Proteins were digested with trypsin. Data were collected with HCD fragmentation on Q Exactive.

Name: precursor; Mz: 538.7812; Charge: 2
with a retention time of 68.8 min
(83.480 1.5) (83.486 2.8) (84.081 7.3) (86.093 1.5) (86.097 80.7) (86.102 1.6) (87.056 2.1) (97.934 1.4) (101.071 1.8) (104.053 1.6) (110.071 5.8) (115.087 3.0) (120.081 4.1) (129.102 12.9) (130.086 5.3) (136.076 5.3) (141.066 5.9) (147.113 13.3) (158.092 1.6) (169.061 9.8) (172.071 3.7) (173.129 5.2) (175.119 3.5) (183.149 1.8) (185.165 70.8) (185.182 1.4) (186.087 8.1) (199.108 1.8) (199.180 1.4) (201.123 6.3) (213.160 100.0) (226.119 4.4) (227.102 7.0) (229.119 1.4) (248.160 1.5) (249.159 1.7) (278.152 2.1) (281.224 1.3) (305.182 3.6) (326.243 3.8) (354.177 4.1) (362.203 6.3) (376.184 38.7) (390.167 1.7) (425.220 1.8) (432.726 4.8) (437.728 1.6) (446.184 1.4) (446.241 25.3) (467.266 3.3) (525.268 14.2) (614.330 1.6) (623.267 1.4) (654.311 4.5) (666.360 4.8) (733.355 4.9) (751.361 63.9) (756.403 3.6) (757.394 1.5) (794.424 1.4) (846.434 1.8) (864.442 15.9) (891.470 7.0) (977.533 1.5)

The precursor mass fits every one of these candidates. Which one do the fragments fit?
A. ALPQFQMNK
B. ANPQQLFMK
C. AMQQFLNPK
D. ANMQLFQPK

Best fit: B

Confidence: 0.99
Interpreted peaks:
86.10 → L/I immonium
446.24 → y7^2
147.11 → y1
129.10 → y1-18
169.06 → b2-17
186.09 → b2
84.08 → K-17 immonium
891.47 → y7
130.09 → y1-17
666.36 → y5
354.18 → internal PQQ
120.08 → F immonium
87.06 → N immonium
278.15 → y2
101.07 → Q immonium
425.22 → y3
437.73 → y7-17^2
104.05 → M immonium
158.09 → a2
614.33 → internal PQQLF
794.42 → y6